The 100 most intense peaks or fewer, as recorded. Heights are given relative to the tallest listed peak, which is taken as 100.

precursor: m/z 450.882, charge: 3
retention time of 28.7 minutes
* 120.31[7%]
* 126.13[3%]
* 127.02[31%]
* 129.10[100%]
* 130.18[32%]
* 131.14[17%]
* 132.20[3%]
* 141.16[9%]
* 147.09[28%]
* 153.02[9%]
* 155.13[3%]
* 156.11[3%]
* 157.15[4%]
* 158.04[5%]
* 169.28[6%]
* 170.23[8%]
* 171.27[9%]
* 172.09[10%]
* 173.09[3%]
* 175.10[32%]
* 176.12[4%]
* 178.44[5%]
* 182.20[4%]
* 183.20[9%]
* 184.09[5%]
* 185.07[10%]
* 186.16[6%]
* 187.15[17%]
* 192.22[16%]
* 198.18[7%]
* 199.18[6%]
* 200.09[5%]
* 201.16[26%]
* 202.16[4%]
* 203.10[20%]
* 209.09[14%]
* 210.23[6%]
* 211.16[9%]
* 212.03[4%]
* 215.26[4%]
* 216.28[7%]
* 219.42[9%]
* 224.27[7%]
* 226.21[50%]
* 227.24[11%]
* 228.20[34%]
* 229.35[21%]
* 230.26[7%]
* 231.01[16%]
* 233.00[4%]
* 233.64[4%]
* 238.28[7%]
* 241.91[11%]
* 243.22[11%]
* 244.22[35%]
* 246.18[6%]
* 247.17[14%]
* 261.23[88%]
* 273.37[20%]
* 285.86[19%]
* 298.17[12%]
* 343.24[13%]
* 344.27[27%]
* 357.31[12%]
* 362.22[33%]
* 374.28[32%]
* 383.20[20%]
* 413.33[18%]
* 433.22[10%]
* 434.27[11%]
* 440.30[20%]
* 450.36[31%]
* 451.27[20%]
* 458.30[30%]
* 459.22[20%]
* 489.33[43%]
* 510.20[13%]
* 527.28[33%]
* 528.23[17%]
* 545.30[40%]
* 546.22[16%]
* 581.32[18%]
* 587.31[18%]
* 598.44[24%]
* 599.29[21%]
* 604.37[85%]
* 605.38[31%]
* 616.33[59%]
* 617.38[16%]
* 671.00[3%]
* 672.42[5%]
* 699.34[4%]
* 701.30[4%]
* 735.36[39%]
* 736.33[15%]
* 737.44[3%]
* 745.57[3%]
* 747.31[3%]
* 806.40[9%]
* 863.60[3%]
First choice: KGNTGAAM[+15.9949]DDLNK
Probability correct: 99%
Other candidates: none
Intensity explained: 33%; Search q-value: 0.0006; Residues whose order the peaks leave open: K1-T4, A6-M8
Fragment annotation: y1-H2O 129.10, y1 147.09, b4++ 201.16, y2-H2O 243.22, y2-NH3 244.22, y2 261.23, y3-NH3 357.31, y3 374.28, b5-H2O 440.30, b5 458.30, y4 489.33, y5-NH3 587.31, y5 604.37, y5 M+1 605.38, b8 747.31

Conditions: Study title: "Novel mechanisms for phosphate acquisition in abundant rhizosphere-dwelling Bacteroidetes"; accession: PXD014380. The analysed material came from Flavobacterium sp. 316. Recorded for this sample: strain: DSM2064 (UW101); treatment: phosphate deplete; dose: 50 µM KH2PO4; medium: Minimal A medium with glucose. Digestion protease: trypsin. Instrument: Orbitrap Fusion ETD. MS2 resolution: low (0.5 m/z tolerance).